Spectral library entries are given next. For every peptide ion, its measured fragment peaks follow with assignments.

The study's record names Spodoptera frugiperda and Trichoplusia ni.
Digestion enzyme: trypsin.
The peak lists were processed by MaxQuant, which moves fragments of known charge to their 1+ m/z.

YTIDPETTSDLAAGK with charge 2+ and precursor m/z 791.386
```text
136.076  12 "Y immonium"
187.144  5 "int. TI-CO"
192.102  12
199.108  2 "int. PE-CO"
204.135  5 "y2"
215.139  3 "int. TI"
227.103  5 "int. PE"
229.118  2 "int. ID"
230.079  2
237.124  23 "a2"
247.108  13 "b2-H2O"
265.118  25 "b2"
275.171  7 "y3"
328.151  3 "int. PET"
330.165  9 "int. TID"
346.210  6 "y4"
360.193  8 "b3-H2O"
459.294  7 "y5"
475.218  2 "b4-H2O"
493.232  7 "b4"
536.271  5 "y11-H2O^2"
574.320  3 "y6"
613.250  3
631.259  6 "int. PETTSD"
661.353  6 "y7"
716.346  3
726.326  1
762.401  9 "y8"
815.379  4
859.374  3
863.449  20 "y9"
886.419  4
930.402  1
992.490  9 "y10"
1071.524  5 "y11-H2O"
1089.544  100 "y11"
1186.548  2
1204.570  26 "y12"
1317.657  9 "y13"
1319.636  2
```
Match probability: 0.99